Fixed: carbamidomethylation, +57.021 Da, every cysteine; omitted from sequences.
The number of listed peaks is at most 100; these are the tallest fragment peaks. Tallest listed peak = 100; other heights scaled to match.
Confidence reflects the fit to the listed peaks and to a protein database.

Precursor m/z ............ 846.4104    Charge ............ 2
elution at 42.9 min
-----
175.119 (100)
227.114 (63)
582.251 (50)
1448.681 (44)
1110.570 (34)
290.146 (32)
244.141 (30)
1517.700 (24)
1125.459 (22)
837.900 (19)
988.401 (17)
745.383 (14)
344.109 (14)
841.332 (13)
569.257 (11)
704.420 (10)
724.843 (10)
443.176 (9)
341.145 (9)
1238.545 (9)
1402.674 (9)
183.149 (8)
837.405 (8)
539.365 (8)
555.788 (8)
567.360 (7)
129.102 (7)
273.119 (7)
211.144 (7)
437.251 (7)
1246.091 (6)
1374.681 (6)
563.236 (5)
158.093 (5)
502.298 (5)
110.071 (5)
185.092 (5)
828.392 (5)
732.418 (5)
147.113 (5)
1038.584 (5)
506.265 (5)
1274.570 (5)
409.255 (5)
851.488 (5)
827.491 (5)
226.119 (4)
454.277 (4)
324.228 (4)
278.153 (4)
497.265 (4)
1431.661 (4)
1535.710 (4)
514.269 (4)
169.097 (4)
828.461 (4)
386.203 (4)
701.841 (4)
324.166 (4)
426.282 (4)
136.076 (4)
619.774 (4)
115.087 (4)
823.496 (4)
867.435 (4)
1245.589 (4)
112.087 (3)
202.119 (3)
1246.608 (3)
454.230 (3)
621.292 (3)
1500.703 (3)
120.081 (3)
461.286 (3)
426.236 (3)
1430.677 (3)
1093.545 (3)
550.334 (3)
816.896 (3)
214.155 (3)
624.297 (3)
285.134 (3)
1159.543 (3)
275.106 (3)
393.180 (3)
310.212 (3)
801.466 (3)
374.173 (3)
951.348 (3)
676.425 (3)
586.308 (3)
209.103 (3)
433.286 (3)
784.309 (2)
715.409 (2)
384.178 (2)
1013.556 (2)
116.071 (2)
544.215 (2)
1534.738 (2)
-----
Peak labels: 110.071: immonium H | 112.087: immonium R-NH3 | 120.081: immonium F | 136.076: immonium Y | 158.093: y1-NH3 | 175.119: y1 | 183.149: int(PI-CO) | 211.144: int(PI) | 227.114: b2-NH3 | 244.141: b2 | 273.119: y2-NH3 | 285.134: int(HF) | 290.146: y2 | 324.166: b3-NH3 | 324.228: int(PII) | 426.282: a4 | 437.251: b4-NH3 | 454.277: b4 | 461.286: int(PIIH) | 539.365: a5 | 550.334: b5-NH3 | 555.788: b10^2 | 563.236: y9^2 | 567.360: b5 | 582.251: y4 | 619.774: y10^2 | 676.425: a6 | 701.841: b12^2 | 704.420: b6 | 724.843: y12^2 | 784.309: y6 | 823.496: a7 | 837.405: p-H2O^2 | 837.900: p-NH3^2 | 841.332: y7 | 851.488: b7 | 988.401: y8 | 1093.545: b10-NH3 | 1110.570: b10 | 1125.459: y9 | 1238.545: y10 | 1374.681: a12 | 1402.674: b12 | 1430.677: y12-H2O | 1431.661: y12-NH3 | 1448.681: y12 | 1517.700: b13
Possible identities:
  SRPIIHFGSDYEDR (99%)
PTMs: none; Chemical formula: C74H110N22O24; Backbone bonds with an ion: 9 of 13; Protein: Major prion protein (PRNP, P04156); Location: 135-148

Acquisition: Taxon: Homo sapiens. Conditions of this sample: clinical group: histologically normal; time: adult; material: frontal cortex; extract: basic reversed-phase peptide fractionation; method: basic reversed-phase fractionation, LTQ Orbitrap Elite; fraction: 10. The method of fragmentation was HCD.